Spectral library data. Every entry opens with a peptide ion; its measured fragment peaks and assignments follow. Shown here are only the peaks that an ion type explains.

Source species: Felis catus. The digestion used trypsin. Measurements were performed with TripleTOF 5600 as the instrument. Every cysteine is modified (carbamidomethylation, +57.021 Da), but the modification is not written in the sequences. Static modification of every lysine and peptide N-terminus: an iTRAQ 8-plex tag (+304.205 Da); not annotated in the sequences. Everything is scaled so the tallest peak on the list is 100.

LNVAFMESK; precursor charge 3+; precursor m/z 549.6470
418.292 ... 63 [b(1)]
451.314 ... 48 [y(1)]
532.327 ... 100 [b(2)]
538.347 ... 19 [y(2)]
631.402 ... 50 [b(3)]
649.372 ... 16 [y(3)-H2O]
702.447 ... 40 [b(4)]
798.425 ... 12 [y(4)]
P(correct): 99%

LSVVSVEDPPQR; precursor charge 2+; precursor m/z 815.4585
175.119 ... 3 [y(1)]
305.212 ... 2 [tag ion]
383.202 ... 3 [y(3)-NH3]
390.300 ... 2 [a(1)]
400.237 ... 2 [y(3)]
418.295 ... 13 [b(1)]
479.275 ... 3 [y(4)-H2O]
480.256 ... 6 [y(4)-NH3]
487.319 ... 2 [b(2)-H2O]
497.283 ... 100 [y(4)]
505.322 ... 6 [b(2)]
576.407 ... 1 [a(3)]
586.388 ... 3 [b(3)-H2O]
604.396 ... 6 [b(3)]
703.464 ... 9 [b(4)]
790.485 ... 2 [b(5)]
871.545 ... 2 [b(6)-H2O]
889.580 ... 1 [b(6)]
927.463 ... 2 [y(8)]
1026.517 ... 2 [y(9)]
1133.634 ... 33 [b(8)]
1212.630 ... 5 [y(11)]
1212.659 ... 1 [b(9)-H2O]
P(correct): 99%

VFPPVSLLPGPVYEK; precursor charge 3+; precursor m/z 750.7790
169.133 ... 24 [int. PV-CO]
197.128 ... 13 [int. PV]
363.204 ... 43 [y(3)-H2O^2+]
404.278 ... 87 [b(1)]
451.321 ... 51 [y(1)]
523.345 ... 28 [a(2)]
551.358 ... 100 [b(2)]
562.346 ... 15 [y(2)-H2O]
648.392 ... 25 [b(3)]
743.429 ... 33 [y(3)]
844.538 ... 14 [b(5)]
913.556 ... 50 [b(6)-H2O]
931.543 ... 32 [b(6)]
1093.614 ... 28 [y(7)]
1157.728 ... 19 [b(8)]
P(correct): 99%

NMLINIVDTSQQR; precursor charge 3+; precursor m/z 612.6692
175.121 ... 29 [y(1)]
419.254 ... 100 [b(1)]
522.303 ... 35 [a(2)]
550.297 ... 75 [b(2)]
619.310 ... 56 [y(5)]
635.380 ... 17 [a(3)]
663.377 ... 36 [b(3)]
716.333 ... 26 [y(6)-H2O]
734.338 ... 57 [y(6)]
833.408 ... 28 [y(7)]
890.502 ... 38 [b(5)]
1060.549 ... 16 [y(9)]
P(correct): 99%